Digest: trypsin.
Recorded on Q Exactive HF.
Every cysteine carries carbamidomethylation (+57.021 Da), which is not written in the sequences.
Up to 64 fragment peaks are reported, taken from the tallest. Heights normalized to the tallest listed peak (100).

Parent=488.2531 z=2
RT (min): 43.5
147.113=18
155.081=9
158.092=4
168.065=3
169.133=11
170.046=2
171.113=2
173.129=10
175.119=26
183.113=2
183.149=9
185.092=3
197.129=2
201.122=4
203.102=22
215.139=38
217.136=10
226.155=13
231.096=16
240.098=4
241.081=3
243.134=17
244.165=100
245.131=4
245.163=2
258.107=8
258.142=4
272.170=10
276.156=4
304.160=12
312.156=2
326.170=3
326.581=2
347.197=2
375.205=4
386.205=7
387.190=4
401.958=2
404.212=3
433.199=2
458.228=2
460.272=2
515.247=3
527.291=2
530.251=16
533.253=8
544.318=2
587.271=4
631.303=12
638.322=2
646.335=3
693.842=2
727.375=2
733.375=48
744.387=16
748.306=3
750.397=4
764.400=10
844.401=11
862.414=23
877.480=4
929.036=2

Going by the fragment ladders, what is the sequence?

The neutral mass is 974.492 Da for the 2+ precursor at m/z 488.2531.

Start at 19.018 (water plus a proton) and follow the y series from the C-terminus:
y1 147.113: +128.095 = K
y2 276.156: +129.043 = E
y3 404.212: +128.056 = Q
y4 533.253: +129.041 = E
y5 646.335: +113.082 = L/I
y6 733.375: +87.040 = S
y7 862.414: +129.039 = E
End of the y ladder to MH+: 113.08 = L/I

The match is IESLEQEK (calculated mass 974.492 Da). Note that the steps do not separate L from I.

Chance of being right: 0.99
Peak assignments:
- y_1, 147.113
- a_2, 215.139
- b_2, 243.134
- y_2-18, 258.142
- y_2, 276.156
- b_3-18, 312.156
- y_3-18, 386.205
- y_3-17, 387.190
- y_3, 404.212
- int. SLEQ, 458.228
- y_4-18, 515.247
- y_4, 533.253
- y_5, 646.335
- y_6, 733.375
- y_7-18, 844.401
- y_7, 862.414